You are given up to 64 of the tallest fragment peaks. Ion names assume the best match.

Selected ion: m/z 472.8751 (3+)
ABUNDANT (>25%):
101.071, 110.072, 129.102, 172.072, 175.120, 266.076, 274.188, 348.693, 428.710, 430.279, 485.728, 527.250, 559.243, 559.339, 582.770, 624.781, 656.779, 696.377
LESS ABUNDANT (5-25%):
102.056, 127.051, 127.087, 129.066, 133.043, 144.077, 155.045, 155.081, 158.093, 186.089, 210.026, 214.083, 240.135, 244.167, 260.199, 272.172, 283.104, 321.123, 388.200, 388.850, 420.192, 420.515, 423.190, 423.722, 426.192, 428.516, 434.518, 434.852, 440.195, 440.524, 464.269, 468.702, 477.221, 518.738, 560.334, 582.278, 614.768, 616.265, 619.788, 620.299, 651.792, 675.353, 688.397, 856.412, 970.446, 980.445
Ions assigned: y(1) +R 175.120; y(2) +V 274.188; y(4) +GV 430.279; y(6) +HE 696.377; y(6) 2+ 348.693; y(7) +C(+57.02) 856.412; y(7) 2+ 428.710; y(8) +N 970.446; y(8) 2+ 485.728; y(9) 2+ +M(+15.99) 559.243; y(11) 2+ +GQ 651.792; b(2) +NG 172.072; y(1)-NH3 158.093; y(7)-NH3 2+ 420.192; y(8)-NH3 2+ 477.221; y(9)-CH4SO 2+ 527.250; y(10)-NH3 2+ 614.768; y(11)-CH4SO 2+ 619.788; b(2)-NH3 155.045; b(3)-NH3 283.104; a(2) 144.077; internal GQ 186.089; Q immonium 101.071; E immonium 102.056; H immonium 110.072; C(cam) immonium 133.043
Top candidate: NGQM(+15.99)NC(+57.02)HEGVVR
Probability correct: 99%
Chemical formula: C54H89N21O20S2 | Monoisotopic mass: 1415.6034 Da | Precursor error: +0.0 ppm | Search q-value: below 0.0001 | Precursor neutral mass: 1415.603 Da | Stretches of unproven order: H7-E8, G9-V10

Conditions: Proteins were cut into peptides with trypsin. Acquisition was done on Orbitrap Exploris 480.